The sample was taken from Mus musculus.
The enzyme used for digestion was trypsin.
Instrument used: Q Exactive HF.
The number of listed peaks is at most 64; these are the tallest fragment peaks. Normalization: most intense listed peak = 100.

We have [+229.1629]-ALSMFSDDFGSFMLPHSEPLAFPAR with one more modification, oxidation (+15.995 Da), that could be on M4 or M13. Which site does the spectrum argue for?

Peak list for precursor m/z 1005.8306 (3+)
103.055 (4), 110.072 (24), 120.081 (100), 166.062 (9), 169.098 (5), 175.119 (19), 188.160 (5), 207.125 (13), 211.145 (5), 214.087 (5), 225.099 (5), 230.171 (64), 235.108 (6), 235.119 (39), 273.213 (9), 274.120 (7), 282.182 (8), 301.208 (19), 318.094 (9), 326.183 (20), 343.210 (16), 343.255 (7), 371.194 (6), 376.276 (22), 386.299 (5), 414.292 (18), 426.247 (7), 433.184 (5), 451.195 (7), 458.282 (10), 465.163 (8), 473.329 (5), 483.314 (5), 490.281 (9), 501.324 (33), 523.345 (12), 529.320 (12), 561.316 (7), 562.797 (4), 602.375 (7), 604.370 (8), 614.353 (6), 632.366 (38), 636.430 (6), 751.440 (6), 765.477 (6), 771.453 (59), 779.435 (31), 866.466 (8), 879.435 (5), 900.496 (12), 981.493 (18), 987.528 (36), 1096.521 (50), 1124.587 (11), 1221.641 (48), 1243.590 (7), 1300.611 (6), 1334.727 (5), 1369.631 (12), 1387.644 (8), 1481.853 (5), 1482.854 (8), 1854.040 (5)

The modification sits at M13, so the peptide is [+229.1629]-ALSMFSDDFGSFM[+15.9949]LPHSEPLAFPAR. b4 at 632.366, b5 at 779.435 and b8 at 1096.521 can be explained by M13 but not by M4.

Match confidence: very high
Annotation: 120.081 F immonium, 230.171 intact tag, 771.453 y7, 1096.521 b8, 1221.641 y11, 235.119 int. PH, 632.366 b4, 987.528 y9, 501.324 b3, 779.435 b5, 110.072 H immonium, 326.183 y3-NH3, 301.208 b1, 175.119 y1, 981.493 b7, 414.292 b2, 343.210 y3, 207.125 int. PH-CO, 1369.631 b11-H2O, 900.496 y8, 1124.587 y10, 318.094 int. SDD, 490.281 y4, 273.213 a1, 866.466 b6, 465.163 int. FSDD, 604.370 a4, 282.182 int. PLA, 1387.644 b11, 451.195 int. PHSE, 561.316 y5, 1243.590 b9, 1300.611 b10, 751.440 a5, 614.353 b4-H2O, 235.108 int. FS, 169.098 int. PA, 1334.727 y12, 211.145 int. LP, 483.314 b3-H2O, 225.099 int. HS, 386.299 a2, 473.329 a3, 562.797 y10++